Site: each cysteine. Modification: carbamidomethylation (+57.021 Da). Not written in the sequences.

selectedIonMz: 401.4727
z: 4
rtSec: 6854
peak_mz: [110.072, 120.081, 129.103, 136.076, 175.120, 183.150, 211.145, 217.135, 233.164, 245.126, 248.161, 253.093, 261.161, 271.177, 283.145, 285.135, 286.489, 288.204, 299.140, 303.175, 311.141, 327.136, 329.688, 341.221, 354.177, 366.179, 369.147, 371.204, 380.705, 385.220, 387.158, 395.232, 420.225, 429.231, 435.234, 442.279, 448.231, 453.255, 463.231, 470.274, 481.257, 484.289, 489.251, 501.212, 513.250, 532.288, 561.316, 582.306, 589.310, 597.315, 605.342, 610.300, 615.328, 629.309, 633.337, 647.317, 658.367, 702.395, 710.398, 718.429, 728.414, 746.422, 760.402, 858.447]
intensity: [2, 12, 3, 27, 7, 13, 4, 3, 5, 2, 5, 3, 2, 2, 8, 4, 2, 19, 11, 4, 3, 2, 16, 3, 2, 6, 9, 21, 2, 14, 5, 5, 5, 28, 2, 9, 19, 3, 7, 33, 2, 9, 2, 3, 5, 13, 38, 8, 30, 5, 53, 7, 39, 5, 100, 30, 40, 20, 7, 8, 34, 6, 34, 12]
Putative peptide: VRDVYLPLDHFTK [0.99]
Molecular formula: C75H115N19O20
Taxon: Toxoplasma gondii
Measured neutral mass: 1601.862 Da
Order not shown by the fragments: V1-D3, T12-K13
What each peak is:
248.161  y2
395.232  y3
532.288  y4
647.317  y5
760.402  y6
380.705  y6(2+)
429.231  y7(2+)
286.489  y7(3+)
371.204  b3
470.274  b4
633.337  b5
746.422  b6
129.103  y1-H2O
629.309  y5-H2O
420.225  y7-H2O(2+)
354.177  b3-NH3
615.328  b5-H2O
728.414  b6-H2O
442.279  a4
605.342  a5
718.429  a6
183.150  internal-LP-CO
211.145  internal-LP
253.093  internal-DH
285.135  internal-HF
366.179  internal-LDH
463.231  internal-PLDH
501.212  internal-DHFT
513.250  internal-LDHF
610.300  internal-PLDHF
110.072  imm(H)
120.081  imm(F)
136.076  imm(Y)

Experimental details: The study's record names Homo sapiens and Toxoplasma gondii RH. Experimental condition: strain: RH AP2XII-1 mAID / AP2XI-2 mAID; material: infected human foreskin fibroblast cells; genotype: AP2XII-1 and AP2XI-2 conditional double knockdown (auxin-inducible degron); treatment: indole-3-acetic acid (AP2 depletion); time: 48 h; medium: DMEM with 10% fetal bovine serum. The sample was digested using trypsin. Run on Q Exactive HF.